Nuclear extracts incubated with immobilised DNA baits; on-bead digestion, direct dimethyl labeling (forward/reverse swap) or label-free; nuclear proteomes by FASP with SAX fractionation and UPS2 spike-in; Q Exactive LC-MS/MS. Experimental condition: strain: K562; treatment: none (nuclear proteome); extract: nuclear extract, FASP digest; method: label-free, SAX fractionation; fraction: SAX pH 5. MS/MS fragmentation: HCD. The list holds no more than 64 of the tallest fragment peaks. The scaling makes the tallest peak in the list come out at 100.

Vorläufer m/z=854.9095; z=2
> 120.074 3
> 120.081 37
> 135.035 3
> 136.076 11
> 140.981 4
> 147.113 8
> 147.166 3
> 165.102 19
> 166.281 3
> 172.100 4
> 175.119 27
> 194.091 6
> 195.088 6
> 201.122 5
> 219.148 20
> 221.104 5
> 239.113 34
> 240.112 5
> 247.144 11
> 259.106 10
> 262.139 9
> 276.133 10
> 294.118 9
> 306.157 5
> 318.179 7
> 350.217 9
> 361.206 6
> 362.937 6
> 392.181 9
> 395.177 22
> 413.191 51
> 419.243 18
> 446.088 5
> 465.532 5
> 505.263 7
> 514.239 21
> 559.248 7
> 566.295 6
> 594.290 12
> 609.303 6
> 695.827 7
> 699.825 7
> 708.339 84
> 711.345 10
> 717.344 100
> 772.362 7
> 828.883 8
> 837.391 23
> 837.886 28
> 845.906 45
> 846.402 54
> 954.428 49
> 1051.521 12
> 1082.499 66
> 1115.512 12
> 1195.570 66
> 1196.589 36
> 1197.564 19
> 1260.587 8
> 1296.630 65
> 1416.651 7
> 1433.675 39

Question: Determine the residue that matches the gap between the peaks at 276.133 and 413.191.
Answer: The residue mass of histidine (H) is 137.059, which matches the gap of 137.058.

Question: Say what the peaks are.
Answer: 175.119 y1 | 306.157 y2 | 419.243 y3 | 711.345 y5 | 954.428 y7 | 1195.570 y9 | 1296.630 y10 | 1433.675 y11 | 717.344 y11++ | 276.133 b2 | 413.191 b3 | 514.239 b4 | 1416.651 y11-NH3 | 708.339 y11-H2O++ | 772.362 y12-H2O++ | 259.106 b2-NH3 | 395.177 b3-H2O | 845.906 parent-H2O++ | 221.104 int. HT-H2O | 239.113 int. HT | 120.081 imm. F | 136.076 imm. Y | 846.402 parent-H2O++ isotope

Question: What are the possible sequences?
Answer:
- FQHTLQNEYELMR: very strong